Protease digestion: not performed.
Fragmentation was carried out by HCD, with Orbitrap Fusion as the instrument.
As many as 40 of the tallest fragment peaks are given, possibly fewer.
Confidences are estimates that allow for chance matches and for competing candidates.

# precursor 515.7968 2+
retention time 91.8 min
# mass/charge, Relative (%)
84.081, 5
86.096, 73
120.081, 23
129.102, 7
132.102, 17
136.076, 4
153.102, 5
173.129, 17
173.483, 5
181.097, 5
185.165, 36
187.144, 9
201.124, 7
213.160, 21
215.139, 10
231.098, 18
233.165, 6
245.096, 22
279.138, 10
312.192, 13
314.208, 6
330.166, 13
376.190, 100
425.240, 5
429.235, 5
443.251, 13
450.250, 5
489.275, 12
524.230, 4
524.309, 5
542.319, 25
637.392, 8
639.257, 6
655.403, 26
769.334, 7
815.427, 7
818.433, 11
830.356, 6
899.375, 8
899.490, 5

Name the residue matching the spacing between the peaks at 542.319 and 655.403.
With a residue mass of 113.084, leucine or isoleucine (L/I) matches the gap of 113.084.

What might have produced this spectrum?
VITEVIPM[Oxidation]L (prob. 99%)

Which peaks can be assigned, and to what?
86.10 imm. L/I, 132.10 y1, 185.17 a2, 213.16 b2, 215.14 y2-64, 231.10 int TE, 245.10 int PM[Oxidation], 279.14 y2, 312.19 y3-64, 314.21 b3, 330.17 int TEV, 376.19 y3, 425.24 b4-18, 443.25 b4, 489.28 y4, 524.31 b5-18, 542.32 b5, 637.39 b6-18, 655.40 b6, 818.43 y7, 899.49 b8

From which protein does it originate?
Syntaxin-binding protein 5 (STXBP5, Q5T5C0), residues 535 to 543.

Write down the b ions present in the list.
b2, b3, b4, b5, b6 and b8.

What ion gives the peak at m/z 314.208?
Ion: b3. m/z: 314.208. Corresponds to the first 3 residues (VIT), charge 1+.